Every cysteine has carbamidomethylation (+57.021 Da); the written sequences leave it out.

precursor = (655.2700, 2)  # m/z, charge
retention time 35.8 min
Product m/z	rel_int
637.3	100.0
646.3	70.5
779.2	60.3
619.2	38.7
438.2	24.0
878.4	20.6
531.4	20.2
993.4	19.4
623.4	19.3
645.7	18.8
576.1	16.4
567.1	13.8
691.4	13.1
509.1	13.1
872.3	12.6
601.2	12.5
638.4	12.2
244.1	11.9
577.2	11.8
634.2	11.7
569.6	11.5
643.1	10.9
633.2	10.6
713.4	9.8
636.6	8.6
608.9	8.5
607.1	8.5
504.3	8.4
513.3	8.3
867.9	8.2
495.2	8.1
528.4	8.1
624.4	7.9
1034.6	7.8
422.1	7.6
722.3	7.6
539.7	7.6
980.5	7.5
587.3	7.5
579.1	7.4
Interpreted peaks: 646.3 prec-H2O++, 779.2 y6, 619.2 y5, 878.4 y7, 993.4 y8, 576.1 y10++, 691.4 b7, 601.2 y5-H2O, 504.3 y4-H2O, 513.3 b6-H2O
Candidate: GTSADVCPDMEK [very high, 99%]
Mods: only the fixed ones
Precursor mass error: -5.5 ppm
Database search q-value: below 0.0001
Protein match: Uncharacterized protein (AB1Y20_013531, A0AB34IFT5)
Position in protein: 308-319
Species: Prymnesium parvum
Precursor neutral mass: 1308.525 Da
Order not shown by the fragments: G1-T2, S3-A4, P8-K12

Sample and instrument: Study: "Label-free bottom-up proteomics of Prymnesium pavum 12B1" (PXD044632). Derived from Prymnesium parvum. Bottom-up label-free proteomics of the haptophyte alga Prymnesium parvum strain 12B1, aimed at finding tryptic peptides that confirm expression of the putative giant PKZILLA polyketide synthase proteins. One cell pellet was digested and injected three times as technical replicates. Proteolysis was carried out with trypsin. Which instrument and fragmentation? Orbitrap Fusion and CID. Fragment masses are of low resolution, good to about 0.5 m/z.